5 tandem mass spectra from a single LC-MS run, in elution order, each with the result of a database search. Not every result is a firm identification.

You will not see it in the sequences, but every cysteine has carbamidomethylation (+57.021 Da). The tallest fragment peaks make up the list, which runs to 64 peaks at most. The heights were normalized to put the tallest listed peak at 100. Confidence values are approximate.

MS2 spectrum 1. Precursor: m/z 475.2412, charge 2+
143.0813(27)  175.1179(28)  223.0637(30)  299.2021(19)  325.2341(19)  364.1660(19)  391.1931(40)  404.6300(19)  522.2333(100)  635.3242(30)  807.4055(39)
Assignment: AAATLMSER
Confidence: very high
Molecular formula: C38H68N12O14S
Monoisotopic mass: 948.4699 Da
Bond coverage: 5 of 8
Matched peaks: b2 143.0813, y1 175.1179, y3 391.1931, y4 522.2333, y5 635.3242, y7 807.4055

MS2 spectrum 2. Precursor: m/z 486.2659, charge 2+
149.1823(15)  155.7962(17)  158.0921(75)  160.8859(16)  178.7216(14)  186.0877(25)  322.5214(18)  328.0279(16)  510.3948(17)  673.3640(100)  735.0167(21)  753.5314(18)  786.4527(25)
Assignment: GQLQQELR
Confidence: high
Molecular formula: C40H70N14O14
Monoisotopic mass: 970.5196 Da
Bond coverage: 2 of 7
Matched peaks: a2 158.0921, b2 186.0877, y5 673.3640, y6 786.4527

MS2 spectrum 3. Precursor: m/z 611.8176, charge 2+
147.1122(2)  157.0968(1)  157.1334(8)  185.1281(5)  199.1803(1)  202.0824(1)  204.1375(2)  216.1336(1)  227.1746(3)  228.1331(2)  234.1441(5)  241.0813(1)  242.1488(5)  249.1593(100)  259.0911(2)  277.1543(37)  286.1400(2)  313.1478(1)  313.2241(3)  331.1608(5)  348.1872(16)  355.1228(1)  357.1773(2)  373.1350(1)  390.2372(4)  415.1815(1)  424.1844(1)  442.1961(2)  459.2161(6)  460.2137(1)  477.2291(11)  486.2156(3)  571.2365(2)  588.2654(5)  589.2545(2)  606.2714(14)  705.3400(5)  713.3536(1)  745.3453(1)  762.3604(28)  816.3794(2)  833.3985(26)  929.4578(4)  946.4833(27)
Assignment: no confident match

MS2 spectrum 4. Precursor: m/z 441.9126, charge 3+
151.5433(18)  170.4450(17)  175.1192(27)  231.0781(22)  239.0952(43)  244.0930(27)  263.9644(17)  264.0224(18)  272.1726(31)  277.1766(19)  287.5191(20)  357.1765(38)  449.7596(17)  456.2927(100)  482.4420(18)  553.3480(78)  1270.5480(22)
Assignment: LDQVVESPAIPR
Confidence: high
Molecular formula: C58H98N16O19
Monoisotopic mass: 1322.7194 Da
Bond coverage: 5 of 11
Matched peaks: y1 175.1192, int. DQ 244.0930, y2 272.1726, y5(2+) 277.1766, b3 357.1765, y4 456.2927, y5 553.3480

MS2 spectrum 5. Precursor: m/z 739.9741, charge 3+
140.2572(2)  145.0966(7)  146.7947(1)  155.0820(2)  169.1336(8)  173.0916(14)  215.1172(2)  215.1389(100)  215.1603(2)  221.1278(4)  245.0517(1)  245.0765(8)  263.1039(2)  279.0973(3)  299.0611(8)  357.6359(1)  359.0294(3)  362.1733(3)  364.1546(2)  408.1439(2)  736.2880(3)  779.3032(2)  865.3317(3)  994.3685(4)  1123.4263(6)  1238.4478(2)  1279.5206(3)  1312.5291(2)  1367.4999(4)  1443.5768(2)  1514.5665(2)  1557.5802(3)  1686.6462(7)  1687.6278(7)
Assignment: ATFDEEEGRDEYDEVAM[+15.9949]PV
Confidence: high
Molecular formula: C93H136N22O39S
Monoisotopic mass: 2216.9056 Da
Bond coverage: 6 of 18
Matched peaks: a2 145.0966, b2-18 155.0820, b2 173.0916, y2 215.1389, int. DE 245.0765, int. FD 263.1039, int. YD 279.0973, y3 362.1733, b13(2+) 779.3032, b11 1279.5206, b13 1557.5802, b14 1686.6462

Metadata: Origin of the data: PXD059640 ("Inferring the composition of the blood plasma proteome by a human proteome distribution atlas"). Biological source: Homo sapiens. Proteins were cut into peptides with trypsin. For these measurements the instrument was Q Exactive and fragmentation was done by HCD.